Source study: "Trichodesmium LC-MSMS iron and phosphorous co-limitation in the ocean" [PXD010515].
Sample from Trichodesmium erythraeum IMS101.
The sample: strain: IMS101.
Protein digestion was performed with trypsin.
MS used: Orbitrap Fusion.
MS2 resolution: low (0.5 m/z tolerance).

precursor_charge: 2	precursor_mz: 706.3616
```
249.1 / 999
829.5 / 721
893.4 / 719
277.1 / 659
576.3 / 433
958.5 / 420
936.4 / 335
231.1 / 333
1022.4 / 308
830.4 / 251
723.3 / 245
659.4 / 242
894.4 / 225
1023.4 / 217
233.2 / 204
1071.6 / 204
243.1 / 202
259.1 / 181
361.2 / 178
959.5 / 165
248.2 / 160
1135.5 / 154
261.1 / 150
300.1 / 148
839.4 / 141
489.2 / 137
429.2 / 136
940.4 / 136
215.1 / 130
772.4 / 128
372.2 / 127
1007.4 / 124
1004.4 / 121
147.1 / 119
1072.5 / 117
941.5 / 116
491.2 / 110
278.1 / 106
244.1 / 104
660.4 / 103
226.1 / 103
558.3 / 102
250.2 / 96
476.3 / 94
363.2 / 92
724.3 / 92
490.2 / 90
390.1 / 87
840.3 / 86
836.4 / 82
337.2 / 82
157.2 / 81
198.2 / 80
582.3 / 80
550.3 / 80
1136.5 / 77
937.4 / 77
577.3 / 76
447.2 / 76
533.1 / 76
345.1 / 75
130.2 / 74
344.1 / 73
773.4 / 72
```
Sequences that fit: {"EFLEGLM[+15.9949]SQLTK": 0.99}
Mods: oxidation on M7; Formula: C62H102N14O21S; Calculated monoisotopic mass: 1410.7065 Da; Mass error: +1.5 ppm; Explained intensity: 52%; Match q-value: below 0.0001; Taxon: Trichodesmium erythraeum; Measured neutral mass: 1410.709 Da
Fragment matches: 130.2 = y1-NH3 | 147.1 = y1 | 231.1 = y2-NH3 | 248.2 = y2 | 249.1 = a2 | 259.1 = b2-H2O | 277.1 = b2 | 344.1 = y3-NH3 | 361.2 = y3 | 372.2 = b3-H2O | 390.1 = b3 | 447.2 = y8++ | 489.2 = y4 | 491.2 = a4 | 558.3 = y5-H2O or b5-H2O | 576.3 = y5 | 577.3 = y5 13C | 723.3 = y6 | 724.3 = y6 13C | 836.4 = y7 or b7 | 893.4 = y8 | 894.4 = y8 13C | 1004.4 = y9-H2O | 1022.4 = y9 | 1023.4 = y9 13C | 1135.5 = y10